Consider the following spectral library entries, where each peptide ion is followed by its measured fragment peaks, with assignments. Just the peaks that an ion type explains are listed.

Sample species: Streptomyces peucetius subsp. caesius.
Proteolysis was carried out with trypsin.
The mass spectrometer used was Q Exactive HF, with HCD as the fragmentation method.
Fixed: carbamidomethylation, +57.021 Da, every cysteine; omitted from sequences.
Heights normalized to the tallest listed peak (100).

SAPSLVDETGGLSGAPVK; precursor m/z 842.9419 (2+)
129.103: 25 y(1)-H2O;
130.087: 16 y(1)-NH3;
147.113: 27 y(1);
157.097: 18 internal PS-CO;
159.077: 11 b(2);
167.082: 38 internal PS-H2O;
173.129: 11 internal SL-CO;
185.092: 46 internal PS;
197.129: 14 internal PV;
201.123: 12 internal SL;
228.135: 17 a(3);
280.165: 59 internal PSL-H2O;
298.176: 50 internal PSL;
325.150: 18 b(4)-H2O;
343.235: 75 y(3);
397.249: 18 y(4)-NH3;
414.272: 10 y(4);
438.236: 20 b(5)-H2O;
456.244: 15 b(5);
471.291: 24 y(5);
512.273: 24 internal PSLVD;
558.328: 25 y(6);
728.432: 15 y(8);
763.909: 27 y(16)²⁺;
785.456: 38 y(9);
886.500: 48 y(10);
1015.545: 27 y(11);
1130.573: 100 y(12);
1229.642: 61 y(13);
1429.757: 22 y(15)
Match probability: 0.99

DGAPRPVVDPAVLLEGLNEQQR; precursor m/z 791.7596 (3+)
169.097: 12 internal AP;
175.119: 30 y(1);
199.180: 13 internal LL-CO;
213.160: 12 internal VL;
227.176: 14 internal LL;
243.133: 17 internal LE;
300.156: 13 internal LEG;
431.235: 19 y(3);
502.761: 30 b(10)²⁺;
538.279: 54 b(11)²⁺;
560.277: 18 y(4);
587.813: 34 b(12)²⁺;
674.322: 43 y(5);
787.400: 23 y(6);
844.429: 100 y(7);
907.468: 70 b(9);
956.445: 16 y(8)-NH3;
973.472: 72 y(8);
1075.552: 77 b(11);
1086.555: 45 y(9);
1174.618: 54 b(12);
1199.633: 27 y(10);
1287.697: 18 b(13)
Match probability: 0.99